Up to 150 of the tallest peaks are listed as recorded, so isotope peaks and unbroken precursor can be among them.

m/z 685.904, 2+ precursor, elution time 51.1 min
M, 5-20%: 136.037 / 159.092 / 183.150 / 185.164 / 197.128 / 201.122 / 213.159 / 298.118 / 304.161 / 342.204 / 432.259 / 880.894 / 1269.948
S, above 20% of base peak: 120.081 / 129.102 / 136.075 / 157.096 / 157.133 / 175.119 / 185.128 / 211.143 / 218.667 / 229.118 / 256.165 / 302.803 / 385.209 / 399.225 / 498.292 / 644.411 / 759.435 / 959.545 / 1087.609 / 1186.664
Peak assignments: 175.119 [y1 +R] | 304.161 [y2 +E] | 432.259 [y3 +K] | 644.411 [y5 +VI] | 759.435 [y6 +D] | 959.545 [y8 +SL] | 1087.609 [y10 +GA] | 1186.664 [y11 +V] | 185.128 [b2 +AI] | 157.133 [a2]
Possible peptides: {"AIVGASLDVIKER": "99%"}
PTMs: none | Chemical formula: C60H107N17O19 | Calculated monoisotopic mass: 1369.7929 Da | Precursor neutral mass: 1369.793 Da | Order taken from the database: A1-I2, G4-A5, S6-L7, V9-I10

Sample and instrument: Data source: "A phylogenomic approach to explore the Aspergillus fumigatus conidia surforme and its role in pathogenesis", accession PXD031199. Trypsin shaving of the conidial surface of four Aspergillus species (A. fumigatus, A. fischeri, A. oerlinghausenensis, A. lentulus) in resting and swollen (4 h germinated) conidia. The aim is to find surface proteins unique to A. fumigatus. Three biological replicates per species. Recorded for this sample: material: conidial surface peptides (trypsin shaving); medium: potato dextrose agar. The proteins were cleaved with trypsin. Tandem mass spectra were obtained on Q Exactive HF.